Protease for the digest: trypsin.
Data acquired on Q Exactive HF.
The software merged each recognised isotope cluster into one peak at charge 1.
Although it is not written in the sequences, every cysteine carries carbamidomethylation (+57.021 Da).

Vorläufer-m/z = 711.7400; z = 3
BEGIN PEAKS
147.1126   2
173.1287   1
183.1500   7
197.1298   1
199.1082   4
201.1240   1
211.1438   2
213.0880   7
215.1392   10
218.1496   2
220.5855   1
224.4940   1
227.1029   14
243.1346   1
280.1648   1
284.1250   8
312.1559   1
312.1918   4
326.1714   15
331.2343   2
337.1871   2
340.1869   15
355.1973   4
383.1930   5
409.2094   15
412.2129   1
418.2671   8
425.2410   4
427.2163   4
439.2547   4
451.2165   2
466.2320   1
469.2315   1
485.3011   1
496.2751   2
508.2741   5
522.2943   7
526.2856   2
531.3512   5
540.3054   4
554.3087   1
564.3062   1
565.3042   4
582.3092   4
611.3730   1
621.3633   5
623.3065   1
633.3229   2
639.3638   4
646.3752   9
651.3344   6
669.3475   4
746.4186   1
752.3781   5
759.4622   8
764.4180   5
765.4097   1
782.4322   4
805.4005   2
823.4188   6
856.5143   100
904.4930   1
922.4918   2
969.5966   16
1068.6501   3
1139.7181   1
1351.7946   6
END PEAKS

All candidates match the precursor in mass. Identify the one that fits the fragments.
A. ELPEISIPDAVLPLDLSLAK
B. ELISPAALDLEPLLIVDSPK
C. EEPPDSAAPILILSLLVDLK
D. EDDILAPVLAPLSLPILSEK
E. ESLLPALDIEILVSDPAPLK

ELPEISIPDAVLPLDLSLAK, labeled A. Match counts for b and y ions: 18 for A, 3 for B, 1 for C, 1 for D and 2 for E.

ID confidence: confident
Peak annotations:
m/z 147.1126: y1
m/z 218.1496: y2
m/z 331.2343: y3
m/z 418.2671: y4
m/z 531.3512: y5
m/z 646.3752: y6
m/z 759.4622: y7
m/z 856.5143: y8
m/z 969.5966: y9
m/z 485.3011: y9²⁺
m/z 1139.7181: y11
m/z 1351.7946: y13
m/z 243.1346: b2
m/z 340.1869: b3
m/z 469.2315: b4
m/z 582.3092: b5
m/z 669.3475: b6
m/z 782.4322: b7
m/z 201.1240: y2-NH3
m/z 451.2165: b4-H2O
m/z 564.3062: b5-H2O
m/z 651.3344: b6-H2O
m/z 764.4180: b7-H2O
m/z 215.1392: a2
m/z 312.1918: a3
m/z 183.1500: int(LP-CO)
m/z 199.1082: int(PE-CO)
m/z 211.1438: int(LP)
m/z 213.0880: int(PD)
m/z 227.1029: int(PE)
m/z 284.1250: int(PDA)
m/z 326.1714: int(IPD)
m/z 383.1930: int(PDAV)
m/z 427.2163: int(PEIS)
m/z 439.2547: int(LPLD)
m/z 496.2751: int(PDAVL)
m/z 526.2856: int(PLDLS)
m/z 540.3054: int(PEISI)